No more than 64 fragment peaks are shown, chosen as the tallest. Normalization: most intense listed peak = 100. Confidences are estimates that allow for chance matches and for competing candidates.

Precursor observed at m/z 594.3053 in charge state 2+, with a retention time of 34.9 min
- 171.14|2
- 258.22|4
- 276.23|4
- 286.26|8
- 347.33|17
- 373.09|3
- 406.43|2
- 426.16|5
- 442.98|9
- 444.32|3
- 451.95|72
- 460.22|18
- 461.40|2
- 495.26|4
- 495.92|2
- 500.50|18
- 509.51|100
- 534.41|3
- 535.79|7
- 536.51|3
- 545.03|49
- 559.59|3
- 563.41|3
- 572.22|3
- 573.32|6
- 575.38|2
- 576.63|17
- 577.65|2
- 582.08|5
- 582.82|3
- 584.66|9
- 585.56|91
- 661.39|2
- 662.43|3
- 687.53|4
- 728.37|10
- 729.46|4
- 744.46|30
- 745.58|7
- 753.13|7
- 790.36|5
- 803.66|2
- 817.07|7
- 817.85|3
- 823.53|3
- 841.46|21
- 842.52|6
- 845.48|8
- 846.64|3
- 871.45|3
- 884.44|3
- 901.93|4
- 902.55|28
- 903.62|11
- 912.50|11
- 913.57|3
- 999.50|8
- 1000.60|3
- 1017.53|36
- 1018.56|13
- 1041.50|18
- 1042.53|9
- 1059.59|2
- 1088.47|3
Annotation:
y2 +EK 276.23
y3 +A 347.33
y4 +I 460.22
y6 +FH 744.46
y7 +T 845.48
y8 +G 902.55
y8++ 451.95
y9 +D 1017.53
y9++ 509.51
y10++ +A 545.03
b2 +VA 171.14
b3 +D 286.26
b5 +GT 444.32
b7 +FH 728.37
b8 +I 841.46
b9 +A 912.50
b10 +E 1041.50
y8-H2O++ 442.98
y9-H2O 999.50
y9-H2O++ 500.50
b5-H2O 426.16
b6-H2O 573.32
b8-H2O 823.53
prec-H2O++ 585.56
y4 isotope 461.40
b7 isotope 729.46
y6 isotope 745.58
b8 isotope 842.52
y7 isotope 846.64
y8 isotope 903.62
b9 isotope 913.57
y9 isotope 1018.56
b10 isotope 1042.53
Sequences that fit:
* VADGTFHIAEK (99%)
Explained intensity: 83%
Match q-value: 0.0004
Observed mass: 1186.596 Da

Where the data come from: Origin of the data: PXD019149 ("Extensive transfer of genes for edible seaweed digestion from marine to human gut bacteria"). The sample was obtained from Bacteroides thetaiotaomicron. Sample details: strain: 3731. The peptides come from proteins digested with trypsin. Spectra were acquired by CID fragmentation; the instrument was LTQ Orbitrap Classic. Low-resolution MS/MS; allow 0.5 m/z on fragment masses.